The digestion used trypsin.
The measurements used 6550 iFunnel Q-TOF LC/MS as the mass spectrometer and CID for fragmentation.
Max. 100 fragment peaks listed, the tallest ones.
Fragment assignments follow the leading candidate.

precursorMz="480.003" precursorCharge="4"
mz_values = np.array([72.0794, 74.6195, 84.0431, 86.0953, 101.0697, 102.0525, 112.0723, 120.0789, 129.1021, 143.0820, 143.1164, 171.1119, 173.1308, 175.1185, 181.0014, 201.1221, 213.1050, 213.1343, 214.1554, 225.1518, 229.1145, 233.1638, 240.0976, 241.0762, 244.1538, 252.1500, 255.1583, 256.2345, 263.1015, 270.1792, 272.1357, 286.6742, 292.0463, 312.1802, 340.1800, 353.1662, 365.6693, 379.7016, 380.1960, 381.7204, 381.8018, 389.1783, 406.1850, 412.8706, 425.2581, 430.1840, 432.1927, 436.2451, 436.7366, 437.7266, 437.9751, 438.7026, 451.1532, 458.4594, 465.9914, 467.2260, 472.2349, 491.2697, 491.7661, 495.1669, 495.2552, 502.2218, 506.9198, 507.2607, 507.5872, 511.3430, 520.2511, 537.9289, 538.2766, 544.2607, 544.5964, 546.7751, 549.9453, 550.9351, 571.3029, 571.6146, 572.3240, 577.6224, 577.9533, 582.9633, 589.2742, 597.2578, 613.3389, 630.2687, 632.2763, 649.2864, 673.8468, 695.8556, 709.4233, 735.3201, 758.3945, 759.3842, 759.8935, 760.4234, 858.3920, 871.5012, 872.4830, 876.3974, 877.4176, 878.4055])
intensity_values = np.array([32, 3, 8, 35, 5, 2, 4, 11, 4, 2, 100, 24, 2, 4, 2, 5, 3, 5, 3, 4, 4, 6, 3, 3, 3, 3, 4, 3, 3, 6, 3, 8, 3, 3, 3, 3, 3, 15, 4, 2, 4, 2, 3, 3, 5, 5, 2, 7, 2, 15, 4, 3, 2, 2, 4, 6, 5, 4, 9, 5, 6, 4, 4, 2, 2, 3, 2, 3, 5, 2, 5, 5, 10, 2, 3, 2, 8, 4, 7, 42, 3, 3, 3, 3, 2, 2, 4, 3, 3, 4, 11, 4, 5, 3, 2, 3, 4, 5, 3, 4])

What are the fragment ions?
{"immonium V": 72.0794, "immonium E-H2O": 84.0431, "immonium L/I": 86.0953, "immonium Q": 101.0697, "immonium F": 120.0789, "a(2)": 143.1164, "b(2)": 171.1119, "y(1)": 175.1185, "y(3)²⁺": 213.1343, "b(5)-H2O²⁺": 255.1583, "int DF": 263.1015, "b(3)": 270.1792, "y(4)²⁺": 286.6742, "y(2)": 312.1802, "y(6)²⁺": 379.7016, "y(3)": 425.2581, "y(7)²⁺": 436.2451, "y(8)-H2O²⁺": 491.2697, "y(8)-NH3²⁺": 491.7661, "y(12)³⁺": 506.9198, "y(13)³⁺": 549.9453, "b(10)-H2O²⁺": 571.3029, "y(4)": 572.3240, "y(14)³⁺": 582.9633, "y(6)": 758.3945, "y(12)²⁺": 759.8935}

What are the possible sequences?
GLVEKDFEQIGEFLHR (99%)

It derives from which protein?
Serine hydroxymethyltransferase (L484_026837, W9RUJ2, Morus notabilis), residues 399 to 414.